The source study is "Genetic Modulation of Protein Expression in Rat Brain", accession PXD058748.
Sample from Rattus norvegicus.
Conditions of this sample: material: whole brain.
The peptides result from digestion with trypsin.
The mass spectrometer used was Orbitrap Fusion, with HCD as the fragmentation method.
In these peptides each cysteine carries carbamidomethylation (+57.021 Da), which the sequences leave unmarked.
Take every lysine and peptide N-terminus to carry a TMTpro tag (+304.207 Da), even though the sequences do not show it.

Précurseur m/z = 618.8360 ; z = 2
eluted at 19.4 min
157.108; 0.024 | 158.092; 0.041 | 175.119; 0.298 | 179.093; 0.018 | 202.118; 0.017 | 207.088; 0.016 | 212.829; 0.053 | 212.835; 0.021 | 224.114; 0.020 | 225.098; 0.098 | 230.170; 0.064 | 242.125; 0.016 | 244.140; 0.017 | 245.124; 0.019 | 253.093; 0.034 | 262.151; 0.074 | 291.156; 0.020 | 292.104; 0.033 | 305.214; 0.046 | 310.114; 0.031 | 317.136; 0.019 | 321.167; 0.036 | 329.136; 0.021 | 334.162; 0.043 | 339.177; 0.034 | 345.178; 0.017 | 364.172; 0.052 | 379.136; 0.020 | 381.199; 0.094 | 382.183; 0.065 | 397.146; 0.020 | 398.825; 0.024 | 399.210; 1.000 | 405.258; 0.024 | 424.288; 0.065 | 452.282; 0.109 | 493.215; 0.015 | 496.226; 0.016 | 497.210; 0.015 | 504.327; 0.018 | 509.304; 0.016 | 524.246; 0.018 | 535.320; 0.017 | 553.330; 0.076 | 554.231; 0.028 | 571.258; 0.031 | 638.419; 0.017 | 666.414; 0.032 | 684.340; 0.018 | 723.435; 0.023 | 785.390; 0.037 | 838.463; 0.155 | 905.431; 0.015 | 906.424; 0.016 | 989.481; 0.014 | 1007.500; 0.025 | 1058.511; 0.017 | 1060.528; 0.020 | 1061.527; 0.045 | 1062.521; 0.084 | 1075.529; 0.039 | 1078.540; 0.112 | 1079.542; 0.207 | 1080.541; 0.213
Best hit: FTIGDHSR (0.99)
Modifications: only the fixed ones
Chemical formula: C48[13C]7H86N14[15N]2O16
Calculated monoisotopic mass: 1235.6583 Da
Bonds covered: 7 of 7
Protein match: WD repeat-containing protein 1 (Wdr1, Q5RKI0)
Location: 183-190
Precursor neutral mass: 1235.657 Da
Identified fragments:
157.108; 0.024 (y1-H2O) | 158.092; 0.041 (y1-NH3) | 175.119; 0.298 (y1) | 179.093; 0.018 (unassigned) | 202.118; 0.017 (unassigned) | 207.088; 0.016 (internal HS-H2O) | 212.829; 0.053 (unassigned) | 212.835; 0.021 (unassigned) | 224.114; 0.020 (unassigned) | 225.098; 0.098 (internal HS) | 230.170; 0.064 (unassigned) | 242.125; 0.016 (unassigned) | 244.140; 0.017 (y2-H2O) | 245.124; 0.019 (y2-NH3) | 253.093; 0.034 (internal DH) | 262.151; 0.074 (y2) | 291.156; 0.020 (unassigned) | 292.104; 0.033 (unassigned) | 305.214; 0.046 (whole tag) | 310.114; 0.031 (internal GDH) | 317.136; 0.019 (unassigned) | 321.167; 0.036 (unassigned) | 329.136; 0.021 (unassigned) | 334.162; 0.043 (y6-NH3++) | 339.177; 0.034 (unassigned) | 345.178; 0.017 (unassigned) | 364.172; 0.052 (unassigned) | 379.136; 0.020 (unassigned) | 381.199; 0.094 (y3-H2O) | 382.183; 0.065 (y3-NH3) | 397.146; 0.020 (internal GDHS) | 398.825; 0.024 (unassigned) | 399.210; 1.000 (y3) | 405.258; 0.024 (unassigned) | 424.288; 0.065 (a1) | 452.282; 0.109 (b1) | 493.215; 0.015 (unassigned) | 496.226; 0.016 (y4-H2O) | 497.210; 0.015 (y4-NH3) | 504.327; 0.018 (unassigned) | 509.304; 0.016 (unassigned) | 524.246; 0.018 (unassigned) | 535.320; 0.017 (b2-H2O) | 553.330; 0.076 (b2) | 554.231; 0.028 (y5-NH3) | 571.258; 0.031 (y5) | 638.419; 0.017 (a3) | 666.414; 0.032 (b3) | 684.340; 0.018 (y6) | 723.435; 0.023 (b4) | 785.390; 0.037 (y7) | 838.463; 0.155 (b5) | 905.431; 0.015 (unassigned) | 906.424; 0.016 (unassigned) | 989.481; 0.014 (unassigned) | 1007.500; 0.025 (unassigned) | 1058.511; 0.017 (unassigned) | 1060.528; 0.020 (unassigned) | 1061.527; 0.045 (unassigned) | 1062.521; 0.084 (unassigned) | 1075.529; 0.039 (unassigned) | 1078.540; 0.112 (unassigned) | 1079.542; 0.207 (unassigned) | 1080.541; 0.213 (unassigned)